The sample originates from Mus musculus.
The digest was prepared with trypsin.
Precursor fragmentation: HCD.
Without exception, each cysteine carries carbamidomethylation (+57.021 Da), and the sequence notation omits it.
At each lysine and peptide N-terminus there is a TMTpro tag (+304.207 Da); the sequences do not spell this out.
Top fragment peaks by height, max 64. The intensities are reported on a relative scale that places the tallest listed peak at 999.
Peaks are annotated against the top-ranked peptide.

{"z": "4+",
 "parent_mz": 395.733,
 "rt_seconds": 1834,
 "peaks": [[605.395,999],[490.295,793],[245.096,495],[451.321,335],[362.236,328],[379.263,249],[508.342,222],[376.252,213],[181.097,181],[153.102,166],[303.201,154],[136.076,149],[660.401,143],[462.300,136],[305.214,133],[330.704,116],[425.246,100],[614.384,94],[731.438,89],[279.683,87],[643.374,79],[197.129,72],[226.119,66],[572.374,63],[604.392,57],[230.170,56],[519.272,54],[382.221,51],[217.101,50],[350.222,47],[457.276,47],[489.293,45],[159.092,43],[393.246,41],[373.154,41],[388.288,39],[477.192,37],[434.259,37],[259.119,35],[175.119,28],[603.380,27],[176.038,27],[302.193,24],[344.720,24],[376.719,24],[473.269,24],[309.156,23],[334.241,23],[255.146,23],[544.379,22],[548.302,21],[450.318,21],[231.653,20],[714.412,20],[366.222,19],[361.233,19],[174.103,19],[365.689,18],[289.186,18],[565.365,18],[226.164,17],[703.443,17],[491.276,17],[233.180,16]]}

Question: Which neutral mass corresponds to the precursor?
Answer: Take the m/z, subtract 1.00728, multiply what remains by 4, and you get 1578.903 Da.

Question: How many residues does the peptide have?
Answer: 10 residues.

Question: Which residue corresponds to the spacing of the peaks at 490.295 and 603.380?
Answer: Observed 113.085, residue mass 113.084, matched to leucine or isoleucine (L/I).

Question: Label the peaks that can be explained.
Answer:
451.321,y1
226.164,y1²⁺
508.342,y2
605.395,y3
303.201,y3²⁺
376.719,y4²⁺
425.246,y5²⁺
362.236,b1
490.295,b2
603.380,b3
660.401,b4
731.438,b5
344.720,y4-CH4SO²⁺
393.246,y5-CH4SO²⁺
473.269,b2-NH3
643.374,b4-NH3
714.412,b5-NH3
334.241,a1
462.300,a2
703.443,a5
217.101,PM(+15.99)-CO internal
226.119,GAP internal
245.096,PM(+15.99) internal
373.154,GAPM(+15.99) internal
305.214,whole tag

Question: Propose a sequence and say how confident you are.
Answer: GQIGAPM(+15.99)PGK
Match confidence: 0.99

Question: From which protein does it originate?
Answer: Pyruvate carboxylase, mitochondrial (Pc, Q05920), residues 1110 to 1119 (not unique: other genes encoding it, 1).

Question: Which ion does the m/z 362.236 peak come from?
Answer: The ion observed at m/z 362.236 is b1. It represents the first residue (G), charge 1+.

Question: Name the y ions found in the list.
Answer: y1, y2, y3, y4 and y5.

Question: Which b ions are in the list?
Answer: b1, b2, b3, b4 and b5.